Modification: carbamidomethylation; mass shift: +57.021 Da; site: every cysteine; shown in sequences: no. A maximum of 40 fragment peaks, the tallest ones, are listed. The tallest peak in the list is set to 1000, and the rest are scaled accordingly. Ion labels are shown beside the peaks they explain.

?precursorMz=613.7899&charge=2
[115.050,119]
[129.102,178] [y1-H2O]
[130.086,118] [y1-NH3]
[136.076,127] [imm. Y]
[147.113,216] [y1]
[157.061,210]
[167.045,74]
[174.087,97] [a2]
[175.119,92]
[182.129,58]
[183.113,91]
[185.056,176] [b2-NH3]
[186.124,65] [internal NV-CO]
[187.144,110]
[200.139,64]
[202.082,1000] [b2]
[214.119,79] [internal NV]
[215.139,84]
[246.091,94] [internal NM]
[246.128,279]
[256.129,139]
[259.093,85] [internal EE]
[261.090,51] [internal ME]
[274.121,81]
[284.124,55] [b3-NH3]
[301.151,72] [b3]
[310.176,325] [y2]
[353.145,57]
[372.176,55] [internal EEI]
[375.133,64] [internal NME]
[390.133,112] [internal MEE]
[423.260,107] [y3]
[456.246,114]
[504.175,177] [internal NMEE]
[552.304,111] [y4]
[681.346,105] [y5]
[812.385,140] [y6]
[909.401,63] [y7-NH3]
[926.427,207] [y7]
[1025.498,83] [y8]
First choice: SNVNMEEIYK [99%]
Elemental formula: C52H83N13O19S
Mass error: +0.3 ppm
Matched intensity: 72%
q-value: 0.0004
Observed mass: 1225.565 Da

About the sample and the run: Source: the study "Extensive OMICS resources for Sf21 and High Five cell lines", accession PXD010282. The study's record names Spodoptera frugiperda and Trichoplusia ni. The sample: strain: Sf21; material: cells; extract: tryptic peptides, high pH reversed-phase prefractionated; method: MaxQuant Andromeda peak list, HCD FTMS. Proteins were digested with trypsin. Fragment m/z values are singly charged equivalents where a charge could be assigned, and as recorded otherwise.